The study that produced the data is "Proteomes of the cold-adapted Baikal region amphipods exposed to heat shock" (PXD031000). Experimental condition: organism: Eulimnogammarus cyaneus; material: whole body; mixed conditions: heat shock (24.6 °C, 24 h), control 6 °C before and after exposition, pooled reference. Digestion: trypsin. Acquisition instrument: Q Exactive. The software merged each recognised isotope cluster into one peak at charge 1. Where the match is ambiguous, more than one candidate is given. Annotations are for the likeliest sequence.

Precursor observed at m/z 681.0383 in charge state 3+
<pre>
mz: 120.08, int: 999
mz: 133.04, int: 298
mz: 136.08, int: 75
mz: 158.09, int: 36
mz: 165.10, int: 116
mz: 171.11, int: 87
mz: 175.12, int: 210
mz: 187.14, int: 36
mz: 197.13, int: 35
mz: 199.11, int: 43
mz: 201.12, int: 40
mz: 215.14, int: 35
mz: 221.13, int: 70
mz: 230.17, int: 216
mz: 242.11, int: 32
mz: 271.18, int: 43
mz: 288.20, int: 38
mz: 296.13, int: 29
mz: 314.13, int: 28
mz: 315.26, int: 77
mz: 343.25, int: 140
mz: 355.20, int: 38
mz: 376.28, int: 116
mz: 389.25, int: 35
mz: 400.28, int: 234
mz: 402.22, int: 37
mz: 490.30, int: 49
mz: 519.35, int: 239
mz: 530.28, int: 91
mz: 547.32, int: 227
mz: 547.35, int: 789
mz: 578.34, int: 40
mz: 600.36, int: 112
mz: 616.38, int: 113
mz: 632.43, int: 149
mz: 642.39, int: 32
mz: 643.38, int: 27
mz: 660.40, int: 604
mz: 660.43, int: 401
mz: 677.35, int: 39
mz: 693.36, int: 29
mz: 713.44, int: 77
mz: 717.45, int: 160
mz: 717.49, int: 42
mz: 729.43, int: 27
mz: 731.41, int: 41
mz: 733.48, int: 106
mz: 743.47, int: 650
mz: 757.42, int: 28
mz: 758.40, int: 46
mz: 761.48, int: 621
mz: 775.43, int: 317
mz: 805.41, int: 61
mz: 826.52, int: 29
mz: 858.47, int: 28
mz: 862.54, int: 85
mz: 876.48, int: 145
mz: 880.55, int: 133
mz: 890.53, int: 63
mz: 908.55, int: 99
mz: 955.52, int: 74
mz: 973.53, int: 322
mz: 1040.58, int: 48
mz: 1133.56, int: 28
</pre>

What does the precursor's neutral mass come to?
2040.093 Da, obtained as 3 × (m/z − 1.00728).

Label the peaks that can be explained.
175.12: y1 +R; 288.20: y2 +I; 389.25: y3 +T; 490.30: y4 +T; 547.32: y5 +G; 660.40: y6 +L; 775.43: y7 +N[+0.9840]; 876.48: y8 +T; 973.53: y9 +P; 1133.56: y10 +C[+57.0215]; 343.25: b1 +[+229.1629]-L; 400.28: b2 +G; 547.35: b3 +F; 660.43: b4 +L; 761.48: b5 +T; 908.55: b6 +F; 158.09: y1-NH3; 271.18: y2-NH3; 642.39: y6-H2O; 643.38: y6-NH3; 757.42: y7-H2O; 758.40: y7-NH3; 858.47: y8-H2O; 955.52: y9-H2O; 743.47: b5-H2O; 890.53: b6-H2O; 315.26: a1; 519.35: a3; 632.43: a4; 733.48: a5; 880.55: a6; 171.11: LG internal; 187.14: LT-CO internal; 197.13: LT-H2O internal; 199.11: PT internal; 215.14: LT internal; 296.13: PTN[+0.9840]-H2O internal; 314.13: PTN[+0.9840] internal; 120.08: imm(F); 133.04: imm(C(cam)); 230.17: tag ion

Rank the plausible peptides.
[+229.1629]-LGFLTFC[+57.0215]PTN[+0.9840]LGTTIR
Chance of being right: 99%